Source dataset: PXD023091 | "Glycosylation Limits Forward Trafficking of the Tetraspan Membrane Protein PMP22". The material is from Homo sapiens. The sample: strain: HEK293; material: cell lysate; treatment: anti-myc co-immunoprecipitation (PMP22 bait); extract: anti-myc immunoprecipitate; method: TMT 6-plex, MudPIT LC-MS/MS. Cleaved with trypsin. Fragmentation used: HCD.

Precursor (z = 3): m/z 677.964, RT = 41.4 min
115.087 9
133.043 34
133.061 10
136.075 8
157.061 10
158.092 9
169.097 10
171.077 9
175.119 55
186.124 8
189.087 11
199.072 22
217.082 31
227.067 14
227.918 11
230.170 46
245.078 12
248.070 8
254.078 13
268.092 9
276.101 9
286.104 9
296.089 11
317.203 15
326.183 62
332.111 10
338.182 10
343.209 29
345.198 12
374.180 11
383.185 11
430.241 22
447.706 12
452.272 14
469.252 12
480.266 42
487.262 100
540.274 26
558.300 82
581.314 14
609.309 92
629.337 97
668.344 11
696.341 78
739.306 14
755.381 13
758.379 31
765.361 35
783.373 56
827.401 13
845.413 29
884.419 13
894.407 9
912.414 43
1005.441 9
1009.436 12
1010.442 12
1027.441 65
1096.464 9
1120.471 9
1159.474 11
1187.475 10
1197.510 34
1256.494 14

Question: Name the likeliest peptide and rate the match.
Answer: [TMT6plex]-SYESSEDC[Carbamidomethyl]SEAAGSPAR
Confidence: 0.99

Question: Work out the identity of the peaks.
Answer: 487.262 y5 | 629.337 y7 | 609.309 b3 | 558.300 y6 | 696.341 b4 | 1027.441 b7 | 326.183 y3-NH3 | 783.373 b5 | 175.119 y1 | 230.170 intact tag | 912.414 b6 | 480.266 b2 | 765.361 b5-H2O | 133.043 Imm-C(cam) | 758.379 y8 | 217.082 internal ES | 343.209 y3 | 845.413 y9 | 430.241 y4 | 199.072 internal ES-H2O | 317.203 b1 | 227.067 internal ED-H2O | 1256.494 b9-H2O | 452.272 a2 | 581.314 a3 | 884.419 a6 | 755.381 a5 | 827.401 y9-H2O | 245.078 internal ED | 1010.442 b7-H2O iso1 | 469.252 y5-H2O | 1009.436 b7-H2O | 668.344 a4 | 189.087 internal ES-CO | 1159.474 a8 | 169.097 internal PA | 1187.475 b8 | 332.111 internal SED | 1005.441 y10 | 894.407 b6-H2O | 1120.471 y11 | 158.092 y1-NH3 | 248.070 internal C[Carbamidomethyl]S | 136.075 Imm-Y

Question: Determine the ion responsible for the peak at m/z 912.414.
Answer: Peak m/z 912.414 -> b6: the first 6 residues (SYESSE), charge 1+.

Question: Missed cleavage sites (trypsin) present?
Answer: Count: 0.

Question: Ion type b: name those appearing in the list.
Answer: b1, b2, b3, b4, b5, b6, b7 and b8.